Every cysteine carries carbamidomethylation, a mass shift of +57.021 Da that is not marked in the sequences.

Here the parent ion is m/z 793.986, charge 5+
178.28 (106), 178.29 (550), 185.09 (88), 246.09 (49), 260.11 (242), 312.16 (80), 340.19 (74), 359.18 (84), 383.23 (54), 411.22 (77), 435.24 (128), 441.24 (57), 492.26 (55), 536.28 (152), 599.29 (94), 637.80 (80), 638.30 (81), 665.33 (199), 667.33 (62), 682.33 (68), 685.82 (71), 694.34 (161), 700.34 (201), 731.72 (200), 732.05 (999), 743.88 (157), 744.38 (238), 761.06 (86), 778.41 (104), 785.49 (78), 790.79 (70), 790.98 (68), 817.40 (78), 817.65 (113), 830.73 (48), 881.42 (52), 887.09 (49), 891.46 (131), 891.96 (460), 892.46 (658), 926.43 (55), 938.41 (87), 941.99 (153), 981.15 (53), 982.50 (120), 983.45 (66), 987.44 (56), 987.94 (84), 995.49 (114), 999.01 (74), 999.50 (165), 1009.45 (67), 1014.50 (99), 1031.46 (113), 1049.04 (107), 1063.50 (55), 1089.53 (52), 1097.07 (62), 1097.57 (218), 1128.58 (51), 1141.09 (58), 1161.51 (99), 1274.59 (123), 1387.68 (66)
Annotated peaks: none
Candidate: no peptide assigned
Neutral mass: 3964.894 Da

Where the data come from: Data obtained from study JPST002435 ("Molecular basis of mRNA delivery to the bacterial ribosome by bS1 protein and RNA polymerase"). Derived from Escherichia coli. Sample conditions: fraction: peptide SEC fraction 6. Peptides were generated by digestion with trypsin. Note that the data were acquired on Orbitrap Fusion Lumos with HCD fragmentation.